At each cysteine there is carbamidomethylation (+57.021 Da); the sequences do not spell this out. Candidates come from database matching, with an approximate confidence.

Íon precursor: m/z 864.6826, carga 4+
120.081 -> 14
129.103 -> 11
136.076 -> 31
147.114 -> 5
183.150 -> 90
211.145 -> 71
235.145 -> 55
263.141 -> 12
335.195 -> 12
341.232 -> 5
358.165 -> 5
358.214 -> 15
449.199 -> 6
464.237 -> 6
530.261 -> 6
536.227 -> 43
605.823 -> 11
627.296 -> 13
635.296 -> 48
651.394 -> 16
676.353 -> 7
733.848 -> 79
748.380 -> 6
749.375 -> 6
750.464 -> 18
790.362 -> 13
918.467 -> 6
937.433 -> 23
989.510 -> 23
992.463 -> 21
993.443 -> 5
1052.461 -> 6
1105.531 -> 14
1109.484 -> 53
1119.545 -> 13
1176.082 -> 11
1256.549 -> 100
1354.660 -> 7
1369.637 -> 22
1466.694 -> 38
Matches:
1. ALRPGGVVCTQAESLWLHM(ox)DIIEDIVSNCR: probable
Modified residues: oxidation on M19; Calculated mass: 3454.6796 Da; Share of listed intensity explained: 23%; Bond coverage: 11 of 29; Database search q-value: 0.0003; Measured neutral mass: 3454.701 Da
Assignments:
341.232 b3
449.199 y3
536.227 y4
605.823 b12^2+
635.296 y5
651.394 b7
748.380 y6
750.464 b8
992.463 y8
1105.531 y9
1119.545 b20^2+
1176.082 b21^2+
1354.660 b24^2+

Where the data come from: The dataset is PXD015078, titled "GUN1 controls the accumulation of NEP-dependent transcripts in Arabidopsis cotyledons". The sample is from Arabidopsis thaliana. Conditions of this sample: strain: Col-0; genotype: wild type; material: seedlings (cotyledons); treatment: none (no lincomycin); time: 6 days after sowing; extract: soluble protein fraction. Proteolysis was carried out with trypsin. Acquired on Q Exactive.